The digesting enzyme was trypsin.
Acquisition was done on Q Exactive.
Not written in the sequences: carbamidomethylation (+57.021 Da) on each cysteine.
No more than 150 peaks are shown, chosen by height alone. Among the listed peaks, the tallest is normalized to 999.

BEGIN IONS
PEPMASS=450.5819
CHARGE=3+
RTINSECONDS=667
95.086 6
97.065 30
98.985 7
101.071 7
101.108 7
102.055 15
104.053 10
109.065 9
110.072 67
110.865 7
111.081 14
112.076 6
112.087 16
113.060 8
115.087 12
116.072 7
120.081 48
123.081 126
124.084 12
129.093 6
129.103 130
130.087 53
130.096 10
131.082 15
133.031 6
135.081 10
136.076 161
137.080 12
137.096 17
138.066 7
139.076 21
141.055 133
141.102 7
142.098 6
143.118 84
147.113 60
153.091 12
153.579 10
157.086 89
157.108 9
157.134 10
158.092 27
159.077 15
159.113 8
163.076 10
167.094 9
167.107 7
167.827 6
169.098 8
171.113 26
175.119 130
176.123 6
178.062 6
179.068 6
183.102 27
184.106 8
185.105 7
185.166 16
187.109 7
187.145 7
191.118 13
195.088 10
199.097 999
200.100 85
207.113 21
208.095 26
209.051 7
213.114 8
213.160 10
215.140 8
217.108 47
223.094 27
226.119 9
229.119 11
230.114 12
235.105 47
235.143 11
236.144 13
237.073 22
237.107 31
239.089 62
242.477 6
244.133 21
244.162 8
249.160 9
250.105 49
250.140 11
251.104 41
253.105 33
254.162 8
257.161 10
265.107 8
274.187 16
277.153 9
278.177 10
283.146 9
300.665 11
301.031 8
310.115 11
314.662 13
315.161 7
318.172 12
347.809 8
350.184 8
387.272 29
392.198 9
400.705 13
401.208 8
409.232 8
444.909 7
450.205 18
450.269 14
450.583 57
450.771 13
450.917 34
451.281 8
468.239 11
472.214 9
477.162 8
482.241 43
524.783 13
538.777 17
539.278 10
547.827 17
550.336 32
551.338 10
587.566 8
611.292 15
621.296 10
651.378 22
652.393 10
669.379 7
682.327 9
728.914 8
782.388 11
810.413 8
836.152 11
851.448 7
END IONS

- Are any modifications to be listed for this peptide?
  No, none.

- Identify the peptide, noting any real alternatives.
  RRGEEATYLVR, 0.99

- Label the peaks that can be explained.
  102.055 [immonium E], 112.087 [immonium R-17], 136.076 [immonium Y], 137.080 [immonium Y M+1], 157.108 [b2^2], 158.092 [y1-17], 175.119 [y1], 176.123 [y1 M+1], 250.140 [b4^2], 257.161 [y2-17], 274.187 [y2], 314.662 [b5^2], 315.161 [b5^2 M+1], 350.184 [b6^2], 387.272 [y3], 400.705 [b7^2], 401.208 [b7^2 M+1], 444.909 [parent-17^3], 450.583 [parent^3], 450.917 [parent^3 M+1], 482.241 [b8^2], 538.777 [b9^2], 539.278 [b9^2 M+1], 550.336 [y4], 551.338 [y4 M+1], 611.292 [b5-17], 651.378 [y5], 682.327 [b6-17], 782.388 [b7-18]